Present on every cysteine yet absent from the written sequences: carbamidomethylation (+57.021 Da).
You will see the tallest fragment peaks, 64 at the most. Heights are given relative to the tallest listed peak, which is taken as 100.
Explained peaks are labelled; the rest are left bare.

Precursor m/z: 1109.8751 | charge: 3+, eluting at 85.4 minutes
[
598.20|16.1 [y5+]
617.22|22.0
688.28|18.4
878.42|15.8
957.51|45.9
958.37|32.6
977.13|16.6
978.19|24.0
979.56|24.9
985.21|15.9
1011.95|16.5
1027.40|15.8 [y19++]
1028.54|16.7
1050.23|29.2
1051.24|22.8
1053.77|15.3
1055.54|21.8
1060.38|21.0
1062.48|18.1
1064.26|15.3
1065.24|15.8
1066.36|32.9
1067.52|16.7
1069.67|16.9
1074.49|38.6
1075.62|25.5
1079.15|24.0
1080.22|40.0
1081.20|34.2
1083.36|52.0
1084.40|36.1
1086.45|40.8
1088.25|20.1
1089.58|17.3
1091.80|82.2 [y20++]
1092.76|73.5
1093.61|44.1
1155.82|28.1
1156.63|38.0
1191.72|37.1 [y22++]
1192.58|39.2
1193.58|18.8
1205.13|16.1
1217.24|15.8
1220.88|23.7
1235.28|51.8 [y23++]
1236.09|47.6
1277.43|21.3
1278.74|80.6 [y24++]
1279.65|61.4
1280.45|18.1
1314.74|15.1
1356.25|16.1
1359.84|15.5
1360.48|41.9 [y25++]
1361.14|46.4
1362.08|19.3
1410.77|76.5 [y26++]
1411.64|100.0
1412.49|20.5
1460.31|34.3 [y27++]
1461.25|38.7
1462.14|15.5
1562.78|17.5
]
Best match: GFGFVTYSSAEEVNNAIESLDGVDLN[Deamidated]GRPIR
Match confidence: 55%
Could also be: GFGFVTYSSAEEVNN[Deamidated]AIESLDGVDLNGRPIR [10%]; GFGFVTYSSAEEVN[Deamidated]NAIESLDGVDLNGRPIR [5%]
Precursor neutral mass: 3326.603 Da

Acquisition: Enzyme: trypsin. Fragmentation technique: CID. MS2 resolution: low (0.5 m/z tolerance).